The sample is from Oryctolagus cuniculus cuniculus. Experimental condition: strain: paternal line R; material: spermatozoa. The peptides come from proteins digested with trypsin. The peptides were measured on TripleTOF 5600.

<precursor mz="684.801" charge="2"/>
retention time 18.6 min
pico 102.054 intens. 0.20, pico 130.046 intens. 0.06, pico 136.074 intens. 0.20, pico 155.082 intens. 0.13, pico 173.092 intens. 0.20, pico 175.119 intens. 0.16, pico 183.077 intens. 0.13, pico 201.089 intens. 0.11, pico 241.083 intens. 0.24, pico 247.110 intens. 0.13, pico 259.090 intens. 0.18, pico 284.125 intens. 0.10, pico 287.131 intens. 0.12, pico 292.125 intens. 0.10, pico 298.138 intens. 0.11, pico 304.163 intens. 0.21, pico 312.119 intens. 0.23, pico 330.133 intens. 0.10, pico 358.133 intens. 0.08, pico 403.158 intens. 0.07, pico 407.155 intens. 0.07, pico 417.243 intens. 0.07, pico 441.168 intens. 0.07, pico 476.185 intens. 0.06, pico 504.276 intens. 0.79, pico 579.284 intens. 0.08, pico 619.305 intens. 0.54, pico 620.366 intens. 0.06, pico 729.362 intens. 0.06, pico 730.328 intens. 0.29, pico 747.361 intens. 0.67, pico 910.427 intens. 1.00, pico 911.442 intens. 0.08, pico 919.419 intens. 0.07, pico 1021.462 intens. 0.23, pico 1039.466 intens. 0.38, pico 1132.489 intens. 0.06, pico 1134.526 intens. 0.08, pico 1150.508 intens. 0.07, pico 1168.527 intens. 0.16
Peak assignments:
  175.119 y1 +R
  304.163 y2 +E
  417.243 y3 +I
  504.276 y4 +S
  619.305 y5 +D
  747.361 y6 +Q
  910.427 y7 +Y
  1039.466 y8 +E
  1168.527 y9 +E
  201.089 b2 +EA
  330.133 b3 +E
  287.131 y2-NH3
  729.362 y6-H2O
  730.328 y6-NH3
  1021.462 y8-H2O
  1150.508 y9-H2O
  183.077 b2-H2O
  312.119 b3-H2O
  441.168 b4-H2O
  102.054 a1
  173.092 a2
  407.155 internal-YQD
  136.074 immonium Y
Candidate: EAEEYQDSIER - confident
Mods: none
Monoisotopic mass: 1367.5841 Da
Explained intensity: 78%
Backbone bonds with an ion: 9 of 10
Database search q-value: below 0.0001
Organism: Oryctolagus cuniculus